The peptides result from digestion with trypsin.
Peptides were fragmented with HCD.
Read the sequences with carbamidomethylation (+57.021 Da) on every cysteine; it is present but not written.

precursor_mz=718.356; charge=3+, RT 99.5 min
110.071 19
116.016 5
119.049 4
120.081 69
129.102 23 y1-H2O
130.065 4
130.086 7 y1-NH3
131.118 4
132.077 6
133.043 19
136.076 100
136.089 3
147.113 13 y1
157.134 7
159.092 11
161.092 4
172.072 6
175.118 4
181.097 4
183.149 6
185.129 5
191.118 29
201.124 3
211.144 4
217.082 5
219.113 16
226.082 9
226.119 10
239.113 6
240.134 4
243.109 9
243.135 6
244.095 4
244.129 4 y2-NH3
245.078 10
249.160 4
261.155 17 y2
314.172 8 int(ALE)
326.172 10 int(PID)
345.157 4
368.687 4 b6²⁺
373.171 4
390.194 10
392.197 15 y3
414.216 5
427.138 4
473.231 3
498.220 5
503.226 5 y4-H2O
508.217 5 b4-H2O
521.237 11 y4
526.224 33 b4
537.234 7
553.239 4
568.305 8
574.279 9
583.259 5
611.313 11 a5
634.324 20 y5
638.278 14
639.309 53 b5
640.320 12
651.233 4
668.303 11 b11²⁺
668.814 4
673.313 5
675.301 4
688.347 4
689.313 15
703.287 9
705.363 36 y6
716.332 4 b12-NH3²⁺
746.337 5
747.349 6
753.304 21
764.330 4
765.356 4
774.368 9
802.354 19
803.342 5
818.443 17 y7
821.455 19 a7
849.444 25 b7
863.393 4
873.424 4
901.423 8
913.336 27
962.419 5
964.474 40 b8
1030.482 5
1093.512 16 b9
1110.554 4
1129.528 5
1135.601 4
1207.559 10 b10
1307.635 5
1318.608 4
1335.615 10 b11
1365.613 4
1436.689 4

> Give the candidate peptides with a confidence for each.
{"[Gln->pyro-Glu]-QEERLPIDENQLALEMNK": 0.99}
Probably co-isolated: FAGNYDLVYLHCEVYLCDTM[Oxidation]NEK (4+, m/z 718.32): b2 219.11, y4 537.23, b5 553.24, y5 638.28, y6 753.30, y7 913.34